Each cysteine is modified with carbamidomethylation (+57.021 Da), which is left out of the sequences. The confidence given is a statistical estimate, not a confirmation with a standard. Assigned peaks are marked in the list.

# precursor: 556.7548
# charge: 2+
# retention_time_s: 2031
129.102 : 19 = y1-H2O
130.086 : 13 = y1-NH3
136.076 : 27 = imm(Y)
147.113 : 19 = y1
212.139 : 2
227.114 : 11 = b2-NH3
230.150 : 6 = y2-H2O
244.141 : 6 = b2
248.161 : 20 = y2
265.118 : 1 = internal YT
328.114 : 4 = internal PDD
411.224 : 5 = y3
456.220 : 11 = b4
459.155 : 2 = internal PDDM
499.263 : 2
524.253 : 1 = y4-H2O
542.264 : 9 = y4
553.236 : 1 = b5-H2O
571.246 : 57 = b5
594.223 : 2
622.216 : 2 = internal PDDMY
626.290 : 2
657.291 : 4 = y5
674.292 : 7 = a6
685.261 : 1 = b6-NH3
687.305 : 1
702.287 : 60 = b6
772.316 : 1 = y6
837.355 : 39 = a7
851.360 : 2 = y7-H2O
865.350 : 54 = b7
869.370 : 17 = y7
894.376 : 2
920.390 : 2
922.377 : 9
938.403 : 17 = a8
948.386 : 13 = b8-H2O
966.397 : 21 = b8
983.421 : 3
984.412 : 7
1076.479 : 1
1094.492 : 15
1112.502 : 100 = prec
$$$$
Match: SRPDDMYTK 0.99
Modified residues: none
Elemental formula: C46H73N13O17S
Intensity explained: 92%
Observed mass: 1111.495 Da
Order taken from the database: S1-R2

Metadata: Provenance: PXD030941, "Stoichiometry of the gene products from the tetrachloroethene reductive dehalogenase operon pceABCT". The protein sample was treated with trypsin for digestion. Acquisition instrument: Orbitrap Exploris 480.